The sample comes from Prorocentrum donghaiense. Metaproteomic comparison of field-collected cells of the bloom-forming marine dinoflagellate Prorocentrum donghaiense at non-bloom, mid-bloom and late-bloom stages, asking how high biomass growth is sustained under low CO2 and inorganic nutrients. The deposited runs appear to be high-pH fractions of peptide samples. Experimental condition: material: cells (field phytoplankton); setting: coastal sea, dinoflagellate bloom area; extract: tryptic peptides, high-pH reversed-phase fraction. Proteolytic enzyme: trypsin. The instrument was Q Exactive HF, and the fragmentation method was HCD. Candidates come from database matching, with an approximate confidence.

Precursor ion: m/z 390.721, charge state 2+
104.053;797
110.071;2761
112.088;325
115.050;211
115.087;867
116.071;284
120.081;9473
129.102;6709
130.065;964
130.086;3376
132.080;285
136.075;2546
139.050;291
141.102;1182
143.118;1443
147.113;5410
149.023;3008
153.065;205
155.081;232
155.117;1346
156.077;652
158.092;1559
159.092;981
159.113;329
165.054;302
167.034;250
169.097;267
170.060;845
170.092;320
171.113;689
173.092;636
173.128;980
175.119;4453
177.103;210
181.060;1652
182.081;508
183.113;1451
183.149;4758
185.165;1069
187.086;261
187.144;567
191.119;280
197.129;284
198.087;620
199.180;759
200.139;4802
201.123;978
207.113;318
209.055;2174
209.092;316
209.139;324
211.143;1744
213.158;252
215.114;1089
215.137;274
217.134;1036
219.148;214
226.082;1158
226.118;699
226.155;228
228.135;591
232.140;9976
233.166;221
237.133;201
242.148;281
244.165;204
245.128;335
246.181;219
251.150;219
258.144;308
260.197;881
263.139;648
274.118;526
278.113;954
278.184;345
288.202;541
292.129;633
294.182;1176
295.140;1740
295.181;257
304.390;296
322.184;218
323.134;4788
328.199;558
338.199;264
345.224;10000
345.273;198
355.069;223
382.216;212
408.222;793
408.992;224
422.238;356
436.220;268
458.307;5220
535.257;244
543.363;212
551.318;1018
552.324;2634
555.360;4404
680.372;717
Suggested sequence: (-17.03)-QNPLLGR
ID confidence: highly likely, 95%
Modified residues: cyclisation to pyroglutamate on the N-terminus | Calculated monoisotopic mass: 779.4290 Da | Bonds covered: 5 of 6
Ion assignments: {"112.088": "imm R-NH3", "158.092": "y1-NH3", "175.119": "y1", "198.087": "a2", "209.055": "b2-NH3", "215.114": "y2-NH3", "226.082": "b2", "232.140": "y2", "278.184": "y5++", "295.140": "a3", "323.134": "b3", "328.199": "y3-NH3", "345.224": "y3", "408.222": "a4", "436.220": "b4", "458.307": "y4", "555.360": "y5"}